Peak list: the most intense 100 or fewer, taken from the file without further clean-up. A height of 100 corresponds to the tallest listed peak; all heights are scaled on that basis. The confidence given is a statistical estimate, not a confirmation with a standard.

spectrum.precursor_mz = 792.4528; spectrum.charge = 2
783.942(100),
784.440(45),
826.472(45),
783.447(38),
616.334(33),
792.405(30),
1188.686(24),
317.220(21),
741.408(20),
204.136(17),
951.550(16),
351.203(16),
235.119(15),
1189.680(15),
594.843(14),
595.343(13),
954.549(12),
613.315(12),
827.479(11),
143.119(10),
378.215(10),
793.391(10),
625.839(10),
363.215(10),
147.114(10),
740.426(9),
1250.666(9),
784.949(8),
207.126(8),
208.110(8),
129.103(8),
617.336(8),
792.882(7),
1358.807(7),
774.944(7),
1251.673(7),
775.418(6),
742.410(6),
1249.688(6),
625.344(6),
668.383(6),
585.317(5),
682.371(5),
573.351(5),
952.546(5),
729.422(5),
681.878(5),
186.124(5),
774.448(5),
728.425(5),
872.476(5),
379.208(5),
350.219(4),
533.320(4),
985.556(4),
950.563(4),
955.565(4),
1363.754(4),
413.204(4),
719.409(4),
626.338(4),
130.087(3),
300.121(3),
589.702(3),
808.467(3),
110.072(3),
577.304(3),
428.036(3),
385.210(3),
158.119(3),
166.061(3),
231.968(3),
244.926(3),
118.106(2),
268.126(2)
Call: QPGLPHKPLPSDLGK
Confidence: 99%
Modified residues: none
Elemental formula: C72H118N20O20
Mass error: +5.0 ppm
Explained intensity: 78%
Cleavages seen: 10 of 14
Source protein: Succinate dehydrogenase [ubiquinone] flavoprotein subunit, mitochondrial (SDH1, Q00711)
Precursor neutral mass: 1582.891 Da
Order not fixed by the main ion series: G3-L4, P5-K7, S11-D12
Identified fragments:
  110.072 H immonium
  129.103 y1-H2O
  130.087 y1-NH3
  147.114 y1
  186.124 y2-H2O
  204.136 y2
  207.126 internal-PH-CO
  208.110 b2-H2O
  235.119 internal-PH
  300.121 internal-PSD
  317.220 y3
  363.215 internal-PHK
  378.215 b4-H2O
  413.204 internal-LPSD
  533.320 b10(2+)
  573.351 internal-PHKPL
  594.843 y11(2+)
  595.343 y11(2+) 13C
  613.315 b6-NH3
  616.334 y6
  617.336 y6 13C
  625.344 b12-H2O(2+)
  625.839 b12-NH3(2+)
  626.338 b12-NH3(2+) 13C
  681.878 b13-H2O(2+)
  682.371 b13-NH3(2+)
  719.409 b14(2+)
  728.425 y14(2+)
  729.422 y7
  740.426 b7-H2O
  741.408 b7-NH3
  742.410 b7-NH3 13C
  783.447 precursor-H2O(2+)
  783.942 precursor-NH3(2+)
  784.440 precursor-NH3(2+) 13C
  808.467 y8-H2O
  826.472 y8
  827.479 y8 13C
  950.563 b9-H2O
  951.550 b9-NH3
  952.546 b9-NH3 13C
  1188.686 y11
  1189.680 y11 13C
  1249.688 b12-H2O
  1250.666 b12-NH3
  1251.673 b12-NH3 13C
  1358.807 y13
  1363.754 b13-NH3

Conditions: In terms of species, the sample is from Saccharomyces cerevisiae. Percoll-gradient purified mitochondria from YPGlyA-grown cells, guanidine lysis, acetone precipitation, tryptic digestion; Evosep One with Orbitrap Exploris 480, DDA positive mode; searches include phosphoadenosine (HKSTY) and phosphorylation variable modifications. Conditions of this sample: material: mitochondria; genotype: wild type; method: Orbitrap Exploris 480, DDA positive mode. The digest was prepared with trypsin. Peptides were fragmented with HCD.